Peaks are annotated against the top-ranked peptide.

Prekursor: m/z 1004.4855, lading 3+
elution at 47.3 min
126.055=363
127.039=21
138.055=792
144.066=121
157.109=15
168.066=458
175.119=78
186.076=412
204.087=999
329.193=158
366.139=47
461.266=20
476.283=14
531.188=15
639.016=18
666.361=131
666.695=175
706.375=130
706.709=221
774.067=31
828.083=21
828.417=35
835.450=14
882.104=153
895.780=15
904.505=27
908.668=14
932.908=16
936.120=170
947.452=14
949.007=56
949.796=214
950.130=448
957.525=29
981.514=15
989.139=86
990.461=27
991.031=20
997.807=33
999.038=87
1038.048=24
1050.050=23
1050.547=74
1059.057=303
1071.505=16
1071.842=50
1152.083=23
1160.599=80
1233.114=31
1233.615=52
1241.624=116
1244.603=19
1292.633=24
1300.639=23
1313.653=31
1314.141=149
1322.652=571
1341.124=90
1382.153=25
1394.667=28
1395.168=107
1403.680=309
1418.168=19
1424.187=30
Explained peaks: 175.119 y1 +R | 476.283 y4 +STI | 329.193 b3 +TAR | 461.266 b8++ | 157.109 y1-H2O | 904.505 b8-NH3 | 1160.599 b10-NH3 | 138.055 HexNAc fragment oxonium | 144.066 HexNAc fragment oxonium | 168.066 HexNAc-2H2O oxonium | 186.076 HexNAc-H2O oxonium | 204.087 HexNAc oxonium | 366.139 HexHexNAc oxonium | 706.375 Y1+++ | 774.067 Y2+++ | 828.083 Y3+++ | 882.104 Y4+++ | 936.120 Y5+++ | 957.525 Y0++ | 1059.057 Y1++ | 1241.624 Y3++ | 1322.652 Y4++ | 1403.680 Y5++ | 706.709 Y1+++ iso1 | 828.417 Y3+++ iso1
Top hit: TARPPLREQQFN(HexNAc3Hex3)STIR at M+2
Match probability: 90%
Modifications: an N-glycan of composition HexNAc3Hex3 on N12
Explained intensity: 67%
Backbone bonds with an ion: 4 of 15
Observed mass: 3010.435 Da (M+2 peak)

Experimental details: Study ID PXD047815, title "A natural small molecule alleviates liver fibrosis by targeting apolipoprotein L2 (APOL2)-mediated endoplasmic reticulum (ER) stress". The sample originates from Homo sapiens. The sample: strain: LX-2; material: cell lysate; treatment: TGF-β1. Proteolytic enzyme: trypsin. Spectra from Q Exactive, fragmentation method HCD.